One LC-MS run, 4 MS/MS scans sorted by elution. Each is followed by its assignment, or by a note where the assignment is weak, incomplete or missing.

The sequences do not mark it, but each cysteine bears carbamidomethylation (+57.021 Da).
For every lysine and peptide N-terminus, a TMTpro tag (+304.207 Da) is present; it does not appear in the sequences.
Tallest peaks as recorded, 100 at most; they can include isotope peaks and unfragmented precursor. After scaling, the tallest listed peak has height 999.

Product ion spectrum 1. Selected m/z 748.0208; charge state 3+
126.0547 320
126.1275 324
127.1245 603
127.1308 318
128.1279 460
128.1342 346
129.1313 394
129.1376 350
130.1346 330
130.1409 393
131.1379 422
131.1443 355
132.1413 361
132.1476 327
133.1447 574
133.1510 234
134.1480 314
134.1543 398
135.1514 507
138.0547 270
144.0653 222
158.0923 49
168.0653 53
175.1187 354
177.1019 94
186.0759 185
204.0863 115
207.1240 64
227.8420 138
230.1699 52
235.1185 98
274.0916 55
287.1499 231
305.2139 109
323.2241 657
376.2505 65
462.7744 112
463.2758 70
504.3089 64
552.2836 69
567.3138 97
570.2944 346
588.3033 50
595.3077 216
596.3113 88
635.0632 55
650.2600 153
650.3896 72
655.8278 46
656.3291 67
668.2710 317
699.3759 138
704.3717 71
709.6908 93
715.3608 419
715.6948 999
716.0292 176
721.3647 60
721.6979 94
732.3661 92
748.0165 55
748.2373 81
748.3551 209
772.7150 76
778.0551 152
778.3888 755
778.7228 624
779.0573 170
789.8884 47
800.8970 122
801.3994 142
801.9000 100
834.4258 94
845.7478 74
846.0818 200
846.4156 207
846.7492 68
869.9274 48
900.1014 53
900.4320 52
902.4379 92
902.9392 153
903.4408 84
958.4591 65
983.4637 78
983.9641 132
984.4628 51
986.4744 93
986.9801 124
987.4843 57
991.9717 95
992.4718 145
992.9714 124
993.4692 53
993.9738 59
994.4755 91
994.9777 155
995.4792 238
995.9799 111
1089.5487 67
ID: AQTNDSDS(+79.97)DTESKR [probable, 90%]
What each peak is:
- parent-H3PO4+++ iso1, 715.6948
- tag reporter, 127.1245
- tag reporter, 133.1447
- tag reporter, 135.1514
- tag reporter, 128.1279
- tag reporter, 131.1379
- parent-H3PO4+++, 715.3608
- tag reporter, 134.1543
- tag reporter, 129.1313
- tag reporter, 130.1409
- tag reporter, 132.1413
- tag reporter, 131.1443
- y1+, 175.1187
- tag reporter, 129.1376
- tag reporter, 128.1342
- tag reporter, 130.1346
- tag reporter, 132.1476
- tag reporter, 126.1275
- tag reporter, 127.1308
- tag reporter, 134.1480
- tag reporter, 133.1510
- parent-H3PO4+++ iso2, 716.0292
- y5++, 462.7744
- cleaved tag, 305.2139
- b5+, 834.4258
- y5++ iso1, 463.2758
- y9-H3PO4++ iso1, 656.3291
- b1+, 376.2505
- b2+, 504.3089
- parent+++, 748.0165
- y1-NH3+, 158.0923
- y9-H3PO4++, 655.8278

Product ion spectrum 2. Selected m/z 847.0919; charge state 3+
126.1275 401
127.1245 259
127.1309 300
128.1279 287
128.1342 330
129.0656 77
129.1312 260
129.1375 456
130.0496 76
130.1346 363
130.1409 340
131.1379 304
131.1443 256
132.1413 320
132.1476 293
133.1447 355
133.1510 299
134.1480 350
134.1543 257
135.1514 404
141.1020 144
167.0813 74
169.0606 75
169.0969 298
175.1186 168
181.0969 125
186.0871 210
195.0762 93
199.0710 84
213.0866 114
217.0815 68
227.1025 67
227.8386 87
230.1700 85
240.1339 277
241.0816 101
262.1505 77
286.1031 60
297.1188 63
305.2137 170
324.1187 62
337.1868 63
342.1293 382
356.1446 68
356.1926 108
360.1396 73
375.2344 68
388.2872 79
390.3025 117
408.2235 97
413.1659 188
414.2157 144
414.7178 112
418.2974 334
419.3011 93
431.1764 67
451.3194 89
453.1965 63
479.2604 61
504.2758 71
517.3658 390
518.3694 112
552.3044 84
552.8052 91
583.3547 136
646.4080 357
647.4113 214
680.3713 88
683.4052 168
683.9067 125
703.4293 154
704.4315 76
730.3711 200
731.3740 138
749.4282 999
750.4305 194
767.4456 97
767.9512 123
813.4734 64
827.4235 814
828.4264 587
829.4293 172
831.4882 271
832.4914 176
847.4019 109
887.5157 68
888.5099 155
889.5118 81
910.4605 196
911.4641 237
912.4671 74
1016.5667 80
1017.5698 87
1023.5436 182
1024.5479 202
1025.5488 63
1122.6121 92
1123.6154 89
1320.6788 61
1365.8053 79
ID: IVEGQGQSSEVIT(+79.97)PPEEISR [secure, 99%]
What each peak is:
- y7+, 827.4235
- y7+ iso1, 828.4264
- tag reporter, 129.1375
- tag reporter, 135.1514
- tag reporter, 126.1275
- b2+, 517.3658
- tag reporter, 130.1346
- b3+, 646.4080
- tag reporter, 133.1447
- tag reporter, 134.1480
- tag reporter, 130.1409
- b1+, 418.2974
- tag reporter, 128.1342
- tag reporter, 132.1413
- tag reporter, 131.1379
- tag reporter, 127.1309
- tag reporter, 133.1510
- tag reporter, 132.1476
- tag reporter, 128.1279
- b5+, 831.4882
- tag reporter, 129.1312
- tag reporter, 127.1245
- tag reporter, 134.1543
- tag reporter, 131.1443
- b3+ iso1, 647.4113
- y9-H3PO4+ iso1, 1024.5479
- y6+, 730.3711
- y8-H3PO4+, 910.4605
- y9-H3PO4+, 1023.5436
- b5+ iso1, 832.4914
- y7+ iso2, 829.4293
- cleaved tag, 305.2137
- y1+, 175.1186
- b6+, 888.5099
- b4+, 703.4293
- y7++, 414.2157
- y6+ iso1, 731.3740
- a1+, 390.3025
- b2+ iso1, 518.3694
- y7++ iso1, 414.7178
- b1+ iso1, 419.3011
- y10-H3PO4+, 1122.6121
- y10-H3PO4+ iso1, 1123.6154
- b7+ iso1, 1017.5698
- b6+ iso1, 889.5118
- b7+, 1016.5667
- y2+, 262.1505
- b4+ iso1, 704.4315
- y4+, 504.2758
- internal-PEE, 356.1446
- y3+, 375.2344
- b5-H2O+, 813.4734
- y9-H3PO4+ iso2, 1025.5488
- internal-PPEE, 453.1965

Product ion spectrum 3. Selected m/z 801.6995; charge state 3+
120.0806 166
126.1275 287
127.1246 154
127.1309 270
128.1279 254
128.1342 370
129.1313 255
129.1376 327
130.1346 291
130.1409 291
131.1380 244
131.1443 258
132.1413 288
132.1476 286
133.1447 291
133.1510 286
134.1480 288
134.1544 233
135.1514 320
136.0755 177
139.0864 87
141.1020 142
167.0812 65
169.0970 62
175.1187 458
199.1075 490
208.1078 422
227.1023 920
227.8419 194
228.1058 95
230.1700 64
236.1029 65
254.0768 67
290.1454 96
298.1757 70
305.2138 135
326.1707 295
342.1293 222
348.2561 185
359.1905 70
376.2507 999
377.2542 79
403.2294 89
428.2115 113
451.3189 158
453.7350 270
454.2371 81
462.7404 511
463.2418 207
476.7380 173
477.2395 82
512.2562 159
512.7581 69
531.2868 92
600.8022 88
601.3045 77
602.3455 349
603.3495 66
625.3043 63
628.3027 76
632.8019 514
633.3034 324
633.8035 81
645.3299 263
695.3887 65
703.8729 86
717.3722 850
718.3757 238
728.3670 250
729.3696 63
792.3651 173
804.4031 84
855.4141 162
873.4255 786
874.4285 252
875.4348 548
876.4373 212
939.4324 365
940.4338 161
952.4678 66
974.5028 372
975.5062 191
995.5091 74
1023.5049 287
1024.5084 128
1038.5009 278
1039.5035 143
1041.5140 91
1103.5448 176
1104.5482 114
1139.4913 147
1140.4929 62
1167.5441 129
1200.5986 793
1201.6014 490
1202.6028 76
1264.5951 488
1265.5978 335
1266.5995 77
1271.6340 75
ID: APEDSS(+79.97)PAPEVFM(+15.99)NQLDR [secure, 98%]
What each peak is:
- b1+, 376.2507
- internal-PE, 227.1023
- b4+, 717.3722
- y10-CH4SO+, 1200.5986
- b6-H3PO4+, 873.4255
- y7-CH4SO+, 875.4348
- y10++, 632.8019
- y10-CH4SO+ iso1, 1201.6014
- internal-PE-CO, 199.1075
- y10+, 1264.5951
- y1+, 175.1187
- y8-CH4SO+, 974.5028
- tag reporter, 128.1342
- y7+, 939.4324
- b3+, 602.3455
- y10+ iso1, 1265.5978
- tag reporter, 129.1376
- y10++ iso1, 633.3034
- tag reporter, 135.1514
- internal-PEV, 326.1707
- tag reporter, 130.1409
- tag reporter, 130.1346
- tag reporter, 133.1447
- tag reporter, 134.1480
- tag reporter, 132.1413
- tag reporter, 126.1275
- tag reporter, 132.1476
- tag reporter, 133.1510
- y8+, 1038.5009
- tag reporter, 127.1309
- y5+, 645.3299
- tag reporter, 131.1443
- tag reporter, 129.1313
- tag reporter, 128.1279
- b6-H3PO4+ iso1, 874.4285
- y6-CH4SO+, 728.3670
- tag reporter, 131.1380
- b4+ iso1, 718.3757
- tag reporter, 134.1544
- internal-PED, 342.1293
- y7-CH4SO+ iso1, 876.4373
- y8-CH4SO+ iso1, 975.5062
- a1+, 348.2561
- y9-CH4SO+, 1103.5448
- y6+, 792.3651
- imm(F), 120.0806
- y7+ iso1, 940.4338
- tag reporter, 127.1246
- b8+, 1139.4913
- y8+ iso1, 1039.5035
- internal-PA-CO, 141.1020
- cleaved tag, 305.2138
- y9+, 1167.5441
- y9-CH4SO+ iso1, 1104.5482
- y2+, 290.1454
- internal-PE iso1, 228.1058
- y4+, 531.2868
- b8-H3PO4+, 1041.5140
- y3+, 403.2294
- y10-CH4SO++, 600.8022
- b5+, 804.4031
- y10++ iso2, 633.8035
- b1+ iso1, 377.2542
- y10+ iso2, 1266.5995
- y10-CH4SO++ iso1, 601.3045
- y10-CH4SO+ iso2, 1202.6028
- y5-NH3+, 628.3027
- y11-CH4SO+, 1271.6340
- b3+ iso1, 603.3495
- y6-CH4SO+ iso1, 729.3696
- internal-PA, 169.0970
- b8+ iso1, 1140.4929

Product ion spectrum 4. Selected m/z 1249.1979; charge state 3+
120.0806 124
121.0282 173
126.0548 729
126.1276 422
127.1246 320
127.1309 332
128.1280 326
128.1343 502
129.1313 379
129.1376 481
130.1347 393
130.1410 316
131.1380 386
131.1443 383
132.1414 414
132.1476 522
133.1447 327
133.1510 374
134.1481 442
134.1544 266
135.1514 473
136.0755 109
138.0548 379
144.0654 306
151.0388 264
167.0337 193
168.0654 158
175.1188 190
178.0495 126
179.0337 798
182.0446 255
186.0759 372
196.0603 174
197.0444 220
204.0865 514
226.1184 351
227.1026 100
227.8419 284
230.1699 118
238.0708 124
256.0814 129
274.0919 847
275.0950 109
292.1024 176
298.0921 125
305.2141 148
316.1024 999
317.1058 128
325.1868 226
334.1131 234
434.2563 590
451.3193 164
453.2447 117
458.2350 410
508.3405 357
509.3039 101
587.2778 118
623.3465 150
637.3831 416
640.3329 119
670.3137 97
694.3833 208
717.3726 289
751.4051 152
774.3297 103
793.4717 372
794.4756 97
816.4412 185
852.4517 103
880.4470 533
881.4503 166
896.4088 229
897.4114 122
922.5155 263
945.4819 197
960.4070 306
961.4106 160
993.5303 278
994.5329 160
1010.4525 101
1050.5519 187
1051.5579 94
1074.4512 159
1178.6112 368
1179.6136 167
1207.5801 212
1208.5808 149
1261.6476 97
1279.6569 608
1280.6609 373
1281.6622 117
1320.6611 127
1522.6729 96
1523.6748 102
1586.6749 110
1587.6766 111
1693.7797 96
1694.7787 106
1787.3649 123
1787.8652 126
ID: EPGEVEFDIEEDYT(+79.97)T(+79.97)DEDM(+15.99)VEGVEGK [uncertain, 50%] / EPGEVEFDIEEDY(+79.97)TT(+79.97)DEDM(+15.99)VEGVEGK [outside chance, 25%] / EPGEVEFDIEEDY(+79.97)T(+79.97)TDEDM(+15.99)VEGVEGK [outside chance, 20%]
What each peak is, taking the likeliest candidate:
- b1+, 434.2563
- tag reporter, 132.1476
- tag reporter, 128.1343
- tag reporter, 129.1376
- tag reporter, 135.1514
- tag reporter, 134.1481
- tag reporter, 126.1276
- y3+, 637.3831
- tag reporter, 132.1414
- tag reporter, 130.1347
- tag reporter, 131.1380
- tag reporter, 131.1443
- tag reporter, 129.1313
- tag reporter, 133.1510
- y5+, 793.4717
- y2+, 508.3405
- tag reporter, 127.1309
- tag reporter, 133.1447
- tag reporter, 128.1280
- tag reporter, 127.1246
- tag reporter, 130.1410
- b4+, 717.3726
- tag reporter, 134.1544
- y6+, 922.5155
- b8+, 1207.5801
- b6+, 945.4819
- b5+, 816.4412
- y1+, 451.3193
- b8+ iso1, 1208.5808
- cleaved tag, 305.2141
- b9+, 1320.6611
- imm(F), 120.0806
- y6-NH3++, 453.2447
- imm(Y), 136.0755
- b12+ iso1, 1694.7787
- y5+ iso1, 794.4756
- b12+, 1693.7797

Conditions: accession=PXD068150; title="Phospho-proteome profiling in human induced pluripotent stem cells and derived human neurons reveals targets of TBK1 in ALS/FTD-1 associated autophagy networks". Species sampled: Homo sapiens. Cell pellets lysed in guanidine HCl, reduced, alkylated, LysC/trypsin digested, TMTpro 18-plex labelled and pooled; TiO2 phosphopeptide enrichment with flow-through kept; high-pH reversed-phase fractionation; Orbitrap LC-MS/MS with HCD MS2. The sample: method: TMTpro 18-plex, Orbitrap HCD MS2. Digested with trypsin. The experiment used HCD for fragmentation.